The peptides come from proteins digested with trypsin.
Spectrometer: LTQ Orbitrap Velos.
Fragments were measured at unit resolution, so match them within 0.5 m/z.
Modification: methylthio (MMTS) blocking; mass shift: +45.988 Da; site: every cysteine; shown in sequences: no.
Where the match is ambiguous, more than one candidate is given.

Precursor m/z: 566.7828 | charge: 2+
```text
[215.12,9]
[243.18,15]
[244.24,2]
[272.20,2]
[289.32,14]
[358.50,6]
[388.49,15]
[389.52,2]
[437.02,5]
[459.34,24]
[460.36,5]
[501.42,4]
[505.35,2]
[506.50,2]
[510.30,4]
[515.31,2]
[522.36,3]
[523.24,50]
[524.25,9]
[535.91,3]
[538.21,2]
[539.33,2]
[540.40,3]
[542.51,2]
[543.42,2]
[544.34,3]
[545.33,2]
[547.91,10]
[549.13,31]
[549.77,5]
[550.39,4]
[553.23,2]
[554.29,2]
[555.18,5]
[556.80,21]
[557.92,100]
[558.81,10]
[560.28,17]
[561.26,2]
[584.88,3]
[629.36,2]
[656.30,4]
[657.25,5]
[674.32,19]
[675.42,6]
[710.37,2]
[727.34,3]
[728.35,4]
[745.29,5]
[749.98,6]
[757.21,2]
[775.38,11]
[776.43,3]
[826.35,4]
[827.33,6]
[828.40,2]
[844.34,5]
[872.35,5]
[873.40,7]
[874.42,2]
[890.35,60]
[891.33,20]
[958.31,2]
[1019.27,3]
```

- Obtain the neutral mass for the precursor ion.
  1131.551 Da, found by subtracting 1.00728 from the m/z and multiplying the difference by 2.

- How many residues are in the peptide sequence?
  A total of 10 residues.

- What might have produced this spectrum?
  LEDTNTAVNR - 0.99

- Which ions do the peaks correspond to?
  289.32 (y2) | 560.28 (y5) | 775.38 (y7) | 890.35 (y8) | 510.30 (y9^2) | 243.18 (b2) | 745.29 (b7) | 844.34 (b8) | 873.40 (y8-17) | 555.18 (b5-18) | 727.34 (b7-18) | 728.35 (b7-17) | 826.35 (b8-18) | 827.33 (b8-17) | 215.12 (a2) | 388.49 (y7^2 or y3) | 459.34 (y4 or b4) | 674.32 (y6 or b6) | 557.92 (prec-18^2) | 561.26 (y5 M+1) | 776.43 (y7 M+1) | 828.40 (b8-17 M+1) | 874.42 (y8-17 M+1) | 891.33 (y8 M+1)

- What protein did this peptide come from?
  Vinculin (BEMITA_LOCUS4833, A0A9P0F2K2), residues 359 to 368.

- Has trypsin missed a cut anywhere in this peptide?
  None were missed.